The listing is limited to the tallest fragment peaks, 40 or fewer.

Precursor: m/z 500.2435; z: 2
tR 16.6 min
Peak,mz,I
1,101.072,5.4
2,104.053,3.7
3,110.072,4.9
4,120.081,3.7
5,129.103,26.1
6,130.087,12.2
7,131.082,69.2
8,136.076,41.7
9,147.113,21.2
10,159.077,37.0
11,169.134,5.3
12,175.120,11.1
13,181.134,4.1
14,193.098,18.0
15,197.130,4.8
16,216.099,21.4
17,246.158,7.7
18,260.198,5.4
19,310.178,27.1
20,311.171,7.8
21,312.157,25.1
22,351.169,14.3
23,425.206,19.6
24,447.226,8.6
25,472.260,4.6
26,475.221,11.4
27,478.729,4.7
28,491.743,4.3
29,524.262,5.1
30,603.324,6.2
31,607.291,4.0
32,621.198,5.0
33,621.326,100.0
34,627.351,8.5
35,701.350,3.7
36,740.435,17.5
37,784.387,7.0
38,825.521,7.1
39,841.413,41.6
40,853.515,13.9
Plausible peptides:
- SAGYPVDYK [99%]
Modified residues: none
Formula: C46H66N10O15
Monoisotopic mass: 998.4709 Da
Stretches of unproven order: S1-A2, P5-V6
Ion assignments:
- y_1, 147.11
- y_2, 310.18
- y_3, 425.21
- y_5, 621.33
- y_5^2, 311.17
- y_6, 784.39
- y_7, 841.41
- b_2, 159.08
- b_3, 216.10
- y_1-18, 129.10
- y_1-17, 130.09
- y_5-18, 603.32
- a_2, 131.08
- int. PV-28, 169.13
- int. PV, 197.13
- int. PVD, 312.16
- int. YPVD, 475.22
- Y immonium, 136.08

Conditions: Organism of origin: Desulfofundulus sp. TPOSR. Sample details: strain: TPOSR (DSM 110707); genome: GCF_011393055.1; material: cells; treatment: lactate (20 mM) as electron donor; time: mid-exponential phase. Proteins were digested with trypsin. The instrument was Orbitrap Exploris 480, and the fragmentation method was HCD.